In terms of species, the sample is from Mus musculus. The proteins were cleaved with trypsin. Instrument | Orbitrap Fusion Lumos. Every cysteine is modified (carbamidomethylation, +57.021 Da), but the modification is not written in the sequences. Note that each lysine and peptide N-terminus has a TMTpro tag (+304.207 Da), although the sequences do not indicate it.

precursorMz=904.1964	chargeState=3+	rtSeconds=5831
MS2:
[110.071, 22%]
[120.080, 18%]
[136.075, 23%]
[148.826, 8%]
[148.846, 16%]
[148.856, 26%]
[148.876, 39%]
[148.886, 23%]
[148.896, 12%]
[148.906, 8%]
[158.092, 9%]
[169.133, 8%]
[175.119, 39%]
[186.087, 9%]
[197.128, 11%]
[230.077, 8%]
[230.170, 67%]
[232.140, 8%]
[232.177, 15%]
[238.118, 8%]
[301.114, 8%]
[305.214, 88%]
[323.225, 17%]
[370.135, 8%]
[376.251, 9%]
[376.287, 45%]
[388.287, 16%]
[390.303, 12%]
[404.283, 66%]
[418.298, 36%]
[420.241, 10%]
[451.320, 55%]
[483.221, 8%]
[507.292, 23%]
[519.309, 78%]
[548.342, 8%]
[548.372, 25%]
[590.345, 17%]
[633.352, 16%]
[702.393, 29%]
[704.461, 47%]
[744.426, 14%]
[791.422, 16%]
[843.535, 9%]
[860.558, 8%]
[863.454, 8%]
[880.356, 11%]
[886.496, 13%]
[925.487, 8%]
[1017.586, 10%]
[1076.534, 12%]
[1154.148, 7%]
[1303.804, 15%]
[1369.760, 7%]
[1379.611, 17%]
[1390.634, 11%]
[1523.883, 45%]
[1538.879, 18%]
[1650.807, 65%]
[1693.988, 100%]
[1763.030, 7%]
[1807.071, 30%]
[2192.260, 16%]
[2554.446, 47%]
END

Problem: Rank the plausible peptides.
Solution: VN[Deamidated]NASLIGLGYTQTLRPGVK
Assignment confidence: high

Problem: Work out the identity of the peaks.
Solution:
| m/z | ion |
|---|---|
| 1693.988 | y13 |
| 305.214 | intact tag |
| 519.309 | b2 |
| 404.283 | b1 |
| 451.320 | y1 |
| 704.461 | y4 |
| 1523.883 | y11 |
| 376.287 | a1 |
| 1807.071 | y14 |
| 136.075 | immonium Y |
| 633.352 | b3 |
| 2192.260 | y18 |
| 791.422 | b5 |
| 1303.804 | y9 |
| 886.496 | b6-H2O |
| 1017.586 | b7 |
| 843.535 | y5-NH3 |
| 158.092 | internal NA-CO |
| 186.087 | internal NA |
| 230.077 | internal N[Deamidated]N |
| 860.558 | y5 |
| 301.114 | internal N[Deamidated]NA |
| 1154.148 | y19^2 |

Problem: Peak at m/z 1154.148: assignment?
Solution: The peak at m/z 1154.148 belongs to y19^2, i.e. the last 19 residues (NNASLIGLGYTQTLRPGVK), charge 2+.